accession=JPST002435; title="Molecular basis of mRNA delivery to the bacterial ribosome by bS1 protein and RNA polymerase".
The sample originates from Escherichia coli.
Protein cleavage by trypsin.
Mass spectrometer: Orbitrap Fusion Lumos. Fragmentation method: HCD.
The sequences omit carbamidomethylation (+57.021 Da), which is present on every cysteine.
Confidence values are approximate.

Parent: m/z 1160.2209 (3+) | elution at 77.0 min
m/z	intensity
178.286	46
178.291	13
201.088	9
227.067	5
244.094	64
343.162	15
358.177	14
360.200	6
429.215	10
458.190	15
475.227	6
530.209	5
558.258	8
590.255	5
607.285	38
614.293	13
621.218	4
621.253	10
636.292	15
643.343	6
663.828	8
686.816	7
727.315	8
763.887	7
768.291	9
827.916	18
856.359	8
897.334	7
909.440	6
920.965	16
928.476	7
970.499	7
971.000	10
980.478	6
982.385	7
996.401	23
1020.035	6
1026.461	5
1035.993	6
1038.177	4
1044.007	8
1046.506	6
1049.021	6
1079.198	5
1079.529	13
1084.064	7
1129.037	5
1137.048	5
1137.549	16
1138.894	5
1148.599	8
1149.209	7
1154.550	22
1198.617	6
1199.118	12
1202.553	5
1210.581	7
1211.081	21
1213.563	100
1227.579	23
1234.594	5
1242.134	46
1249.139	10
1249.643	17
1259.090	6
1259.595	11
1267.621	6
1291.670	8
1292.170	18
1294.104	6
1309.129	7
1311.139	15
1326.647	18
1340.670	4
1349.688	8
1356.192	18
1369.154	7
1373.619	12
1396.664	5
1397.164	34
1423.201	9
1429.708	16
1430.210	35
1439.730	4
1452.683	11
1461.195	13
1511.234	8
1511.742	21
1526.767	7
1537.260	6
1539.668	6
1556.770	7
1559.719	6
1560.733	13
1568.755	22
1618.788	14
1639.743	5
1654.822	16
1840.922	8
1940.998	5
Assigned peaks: none
Interpretation: none found
Measured neutral mass: 3477.641 Da